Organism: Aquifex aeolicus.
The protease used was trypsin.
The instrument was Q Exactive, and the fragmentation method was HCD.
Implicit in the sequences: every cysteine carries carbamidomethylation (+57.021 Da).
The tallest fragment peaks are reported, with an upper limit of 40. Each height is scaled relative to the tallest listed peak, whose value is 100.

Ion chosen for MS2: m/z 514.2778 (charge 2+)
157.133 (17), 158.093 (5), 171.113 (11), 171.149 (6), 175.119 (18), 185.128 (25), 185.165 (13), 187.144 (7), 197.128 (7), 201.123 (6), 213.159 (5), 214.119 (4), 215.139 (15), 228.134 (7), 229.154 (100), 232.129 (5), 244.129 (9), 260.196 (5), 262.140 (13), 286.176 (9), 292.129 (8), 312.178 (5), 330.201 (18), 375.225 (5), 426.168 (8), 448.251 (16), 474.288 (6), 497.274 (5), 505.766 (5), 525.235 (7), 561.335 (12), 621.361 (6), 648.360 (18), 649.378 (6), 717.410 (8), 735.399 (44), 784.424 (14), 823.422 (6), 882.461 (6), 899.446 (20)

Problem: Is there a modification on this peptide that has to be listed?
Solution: No.

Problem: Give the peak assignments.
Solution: 262.140 is y2, 375.225 is y3, 474.288 is y4, 621.361 is y5, 784.424 is y6, 899.446 is y7, 244.129 is b2, 505.766 is prec-NH3²⁺

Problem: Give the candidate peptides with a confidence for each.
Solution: KDYFVIDK
Confidence in the match: 0.99
Runners-up: -

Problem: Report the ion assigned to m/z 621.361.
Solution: m/z: 621.361 | Ion: y5 | Description: the last 5 residues (FVIDK), charge 1+

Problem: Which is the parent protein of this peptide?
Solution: ATP phosphoribosyltransferase regulatory subunit (hisZ, O67223), residues 301 to 308.

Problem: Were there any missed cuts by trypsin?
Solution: n = 1; after K1.